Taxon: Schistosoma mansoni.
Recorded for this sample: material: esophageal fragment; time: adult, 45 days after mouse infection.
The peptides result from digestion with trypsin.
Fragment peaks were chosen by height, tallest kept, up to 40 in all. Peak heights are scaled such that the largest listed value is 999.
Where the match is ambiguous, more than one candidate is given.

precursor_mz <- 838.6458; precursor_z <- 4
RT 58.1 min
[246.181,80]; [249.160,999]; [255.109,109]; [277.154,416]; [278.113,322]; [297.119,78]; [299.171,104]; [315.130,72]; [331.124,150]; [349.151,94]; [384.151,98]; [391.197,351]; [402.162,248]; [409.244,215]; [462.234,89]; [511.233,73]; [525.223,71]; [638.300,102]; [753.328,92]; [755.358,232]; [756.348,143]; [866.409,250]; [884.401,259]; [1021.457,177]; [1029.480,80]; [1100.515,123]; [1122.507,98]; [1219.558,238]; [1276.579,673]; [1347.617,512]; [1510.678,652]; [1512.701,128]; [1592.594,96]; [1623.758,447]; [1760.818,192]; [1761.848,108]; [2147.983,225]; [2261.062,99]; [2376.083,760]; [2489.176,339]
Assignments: 249.16 is a2, 2376.08 is y21, 1276.58 is y12, 1510.68 is y14, 1347.62 is y13, 1623.76 is y15, 277.15 is b2, 391.20 is b3, 2489.18 is y22, 278.11 is internal YN, 884.40 is y8, 866.41 is b23 3+, 402.16 is internal NASE, 1219.56 is y11, 755.36 is y7, 2147.98 is y19, 409.24 is y3, 1760.82 is y16, 1021.46 is y9, 331.12 is internal SEN, 299.17 is internal NAI, 2261.06 is y20, 1122.51 is y10, 349.15 is internal YNA, 462.23 is b4, 246.18 is y2, 1029.48 is b18-H2O 2+, 297.12 is internal ENA-H2O, 511.23 is y9 2+, 315.13 is internal ENA, 525.22 is internal SNWH
Rank 1: IYNASENAIDLSNWHLYAGPTHEGSSDYVK, 99%
Modifications: none
Theoretical neutral mass: 3350.5480 Da
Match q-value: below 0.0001
Observed mass: 3350.554 Da